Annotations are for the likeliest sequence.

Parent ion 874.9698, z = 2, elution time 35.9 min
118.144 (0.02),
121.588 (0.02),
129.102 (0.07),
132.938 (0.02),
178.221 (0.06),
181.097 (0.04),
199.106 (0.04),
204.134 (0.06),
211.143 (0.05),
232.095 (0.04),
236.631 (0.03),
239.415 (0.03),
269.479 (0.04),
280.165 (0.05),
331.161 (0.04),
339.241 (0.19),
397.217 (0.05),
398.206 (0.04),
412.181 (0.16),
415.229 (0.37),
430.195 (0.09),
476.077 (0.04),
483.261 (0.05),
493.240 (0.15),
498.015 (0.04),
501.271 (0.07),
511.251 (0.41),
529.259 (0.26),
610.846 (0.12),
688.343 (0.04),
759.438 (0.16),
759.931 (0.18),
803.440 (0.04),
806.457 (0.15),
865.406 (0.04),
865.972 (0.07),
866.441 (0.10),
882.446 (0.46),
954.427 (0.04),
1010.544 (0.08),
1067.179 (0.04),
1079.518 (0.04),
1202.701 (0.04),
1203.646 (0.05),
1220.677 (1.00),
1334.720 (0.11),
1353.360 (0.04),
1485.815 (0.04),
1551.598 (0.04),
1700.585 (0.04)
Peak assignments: 129.102 [y1-18]; 181.097 [internal-PT-18]; 199.106 [internal-PT]; 204.134 [y2]; 211.143 [internal-PI]; 232.095 [b3]; 339.241 [internal-PIK]; 397.217 [y4-18]; 398.206 [y4-17]; 412.181 [b5-18]; 415.229 [y4]; 430.195 [b5]; 511.251 [b6-18]; 529.259 [b6]; 610.846 [y11(2+)]; 688.343 [y6]; 759.438 [y14(2+)]; 865.972 [p-18(2+)]; 866.441 [p-17(2+)]; 882.446 [y8]; 1010.544 [y9]; 1203.646 [y11-17]; 1220.677 [y11]; 1334.720 [b13]
Top candidate: SGSPTVPIKPPC[Carbamidomethyl]IPNGK
P(correct): 99%
Formula: C77H129N21O23S
Neutral mass: 1747.925 Da
Stretches of unproven order: S1-S3, P4-T5, P7-I8, C12-I13, P14-N15, G16-K17

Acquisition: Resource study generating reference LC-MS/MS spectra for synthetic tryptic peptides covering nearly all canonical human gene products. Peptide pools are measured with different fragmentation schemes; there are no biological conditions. Sample conditions: run type: standard. Fragmentation by HCD. These are synthetic peptides, not a digest.